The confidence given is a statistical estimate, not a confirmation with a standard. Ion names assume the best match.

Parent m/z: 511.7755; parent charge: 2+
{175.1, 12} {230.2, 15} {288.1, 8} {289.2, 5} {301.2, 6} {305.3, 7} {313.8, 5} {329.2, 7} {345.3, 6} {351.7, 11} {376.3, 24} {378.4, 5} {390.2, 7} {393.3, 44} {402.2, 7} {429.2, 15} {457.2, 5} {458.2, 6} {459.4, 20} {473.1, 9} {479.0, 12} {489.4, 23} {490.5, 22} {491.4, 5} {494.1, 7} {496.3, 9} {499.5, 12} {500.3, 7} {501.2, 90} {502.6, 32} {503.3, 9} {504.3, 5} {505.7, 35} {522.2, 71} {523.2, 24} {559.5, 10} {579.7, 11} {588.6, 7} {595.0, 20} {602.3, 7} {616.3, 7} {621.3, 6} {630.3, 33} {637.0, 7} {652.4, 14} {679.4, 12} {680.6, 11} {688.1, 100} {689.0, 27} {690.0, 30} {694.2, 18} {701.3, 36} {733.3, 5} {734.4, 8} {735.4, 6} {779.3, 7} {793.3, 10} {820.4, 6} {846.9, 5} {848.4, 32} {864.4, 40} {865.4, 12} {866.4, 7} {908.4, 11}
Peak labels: y1 = 175.1, y3 = 393.3, y4 = 522.2, y6 = 694.2, b1 = 329.2, b3 = 501.2, b4 = 630.3, b5 = 701.3, b6 = 848.4, a1 = 301.2, a4 = 602.3, a6 = 820.4, prec-H2O 2+ = 502.6, y4 13C = 523.2
Proposed sequence: [+229.1629]-VGDEAFR (0.99)
Mods: a TMT 6/10/11-plex tag on the N-terminus
Formula: C42[13C]4H72N11[15N]O14
Monoisotopic mass: 1021.5395 Da
Precursor mass error: -3.0 ppm
Cleavages seen: 5 of 6
Measured neutral mass: 1021.536 Da

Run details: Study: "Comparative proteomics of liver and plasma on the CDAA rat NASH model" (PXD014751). The analysed material came from Rattus norvegicus. Protease: trypsin. MS2 spectra: CID, acquired on Orbitrap Fusion Lumos. Fragment tolerance: 0.5 m/z.